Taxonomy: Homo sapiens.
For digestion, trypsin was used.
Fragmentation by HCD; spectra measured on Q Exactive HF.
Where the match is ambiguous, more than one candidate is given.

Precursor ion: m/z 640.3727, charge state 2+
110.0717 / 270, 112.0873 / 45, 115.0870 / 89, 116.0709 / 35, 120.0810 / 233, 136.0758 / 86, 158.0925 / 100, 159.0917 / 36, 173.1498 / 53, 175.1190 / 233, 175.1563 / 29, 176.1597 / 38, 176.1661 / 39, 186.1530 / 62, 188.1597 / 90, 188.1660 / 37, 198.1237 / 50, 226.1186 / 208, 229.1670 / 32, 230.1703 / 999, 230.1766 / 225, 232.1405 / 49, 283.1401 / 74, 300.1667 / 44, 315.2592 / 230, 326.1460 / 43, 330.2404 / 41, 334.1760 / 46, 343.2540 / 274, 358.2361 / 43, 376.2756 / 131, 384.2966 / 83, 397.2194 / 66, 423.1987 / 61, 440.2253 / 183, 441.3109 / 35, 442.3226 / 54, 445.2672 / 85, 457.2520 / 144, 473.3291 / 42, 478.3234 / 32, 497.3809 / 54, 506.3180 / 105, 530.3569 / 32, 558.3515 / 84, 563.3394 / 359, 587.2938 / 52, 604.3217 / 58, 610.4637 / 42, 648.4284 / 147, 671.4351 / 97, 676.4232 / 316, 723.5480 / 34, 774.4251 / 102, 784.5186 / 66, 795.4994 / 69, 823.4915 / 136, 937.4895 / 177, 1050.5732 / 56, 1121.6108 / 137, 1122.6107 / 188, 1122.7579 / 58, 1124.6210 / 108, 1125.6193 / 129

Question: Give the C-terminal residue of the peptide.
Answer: R, that is, arginine.

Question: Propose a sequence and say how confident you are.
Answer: (tmt)-LYGIFPQGR
Estimated probability: 99%

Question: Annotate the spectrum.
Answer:
y(1)+ 175.12
y(2)+ 232.14
y(4)+ 457.25
y(5)+ 604.32
y(7)+ 774.43
y(8)+ 937.49
b(1)+ 343.25
b(2)+ 506.32
b(3)+ 563.34
b(4)+ 676.42
b(5)+ 823.49
y(1)-NH3+ 158.09
y(4)-NH3+ 440.23
y(5)-NH3+ 587.29
a(1)+ 315.26
a(2)+ 478.32
a(4)+ 648.43
a(5)+ 795.50
int PQG 283.14
int YGI 334.18
imm R-NH3 112.09
imm F 120.08
imm Y 136.08
intact tag 230.17

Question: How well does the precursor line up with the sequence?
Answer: The calculated m/z equals 640.3716; accordingly, the error equals +1.6 ppm.

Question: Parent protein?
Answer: Choline kinase alpha (CHKA, P35790), residues 196 to 204.